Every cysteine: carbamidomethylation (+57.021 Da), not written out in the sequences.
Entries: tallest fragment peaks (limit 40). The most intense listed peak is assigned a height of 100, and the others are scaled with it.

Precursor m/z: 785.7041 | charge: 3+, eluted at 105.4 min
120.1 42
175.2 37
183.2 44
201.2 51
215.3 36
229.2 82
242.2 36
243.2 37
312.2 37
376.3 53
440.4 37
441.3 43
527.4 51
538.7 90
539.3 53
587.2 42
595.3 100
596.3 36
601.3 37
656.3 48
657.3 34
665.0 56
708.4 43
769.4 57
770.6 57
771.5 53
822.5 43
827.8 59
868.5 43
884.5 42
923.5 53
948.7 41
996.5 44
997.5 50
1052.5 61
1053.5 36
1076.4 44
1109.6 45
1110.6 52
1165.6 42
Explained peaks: no ion series assigned
Leading candidate: unknown

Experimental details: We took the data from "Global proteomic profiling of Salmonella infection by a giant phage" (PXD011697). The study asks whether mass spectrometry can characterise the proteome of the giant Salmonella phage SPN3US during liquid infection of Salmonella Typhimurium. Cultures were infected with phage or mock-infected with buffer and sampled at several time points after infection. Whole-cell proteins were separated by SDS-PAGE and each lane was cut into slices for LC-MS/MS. Experimental condition: organism: Salmonella enterica serovar Typhimurium; material: cells; medium: M9CA medium with glucose. Digestion enzyme: trypsin. The measurements were made on Orbitrap Fusion Lumos. Fragment masses are of low resolution, good to about 0.5 m/z.